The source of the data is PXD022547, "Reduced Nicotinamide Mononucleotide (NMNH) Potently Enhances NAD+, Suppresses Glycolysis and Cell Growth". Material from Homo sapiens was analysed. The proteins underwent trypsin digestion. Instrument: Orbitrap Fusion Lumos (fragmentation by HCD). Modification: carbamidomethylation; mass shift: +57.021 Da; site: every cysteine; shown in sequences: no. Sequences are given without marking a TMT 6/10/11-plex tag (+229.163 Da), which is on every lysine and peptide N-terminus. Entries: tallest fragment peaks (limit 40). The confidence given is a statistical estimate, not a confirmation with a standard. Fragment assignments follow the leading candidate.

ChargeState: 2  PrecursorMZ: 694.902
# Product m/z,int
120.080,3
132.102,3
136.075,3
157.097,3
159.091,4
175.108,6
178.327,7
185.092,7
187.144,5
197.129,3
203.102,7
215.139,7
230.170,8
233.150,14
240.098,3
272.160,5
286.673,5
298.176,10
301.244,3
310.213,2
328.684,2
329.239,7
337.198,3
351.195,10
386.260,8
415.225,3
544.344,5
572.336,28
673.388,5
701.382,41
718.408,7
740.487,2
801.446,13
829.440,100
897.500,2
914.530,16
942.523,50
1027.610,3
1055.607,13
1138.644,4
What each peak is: [(132.102, "y1"), (233.150, "y2"), (329.239, "b1"), (386.260, "b2"), (572.336, "b3"), (701.382, "b4"), (829.440, "b5"), (942.523, "b6"), (1055.607, "b7"), (215.139, "y2-H2O"), (1138.644, "b8-H2O"), (301.244, "a1"), (544.344, "a3"), (673.388, "a4"), (801.446, "a5"), (914.530, "a6"), (1027.610, "a7"), (175.108, "internal TT-CO"), (185.092, "internal TT-H2O"), (203.102, "internal TT"), (159.091, "Imm-W"), (230.170, "cleaved tag")]
Hits: {"VGWEQLLTTI": 0.99}
Molecular formula: C62[13C]4H106N13[15N]O18 | Explained intensity: 82% | Bond coverage: 9 of 9 | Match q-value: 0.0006 | Specificity: one end was not made by the enzyme | Residues the ladder does not order: none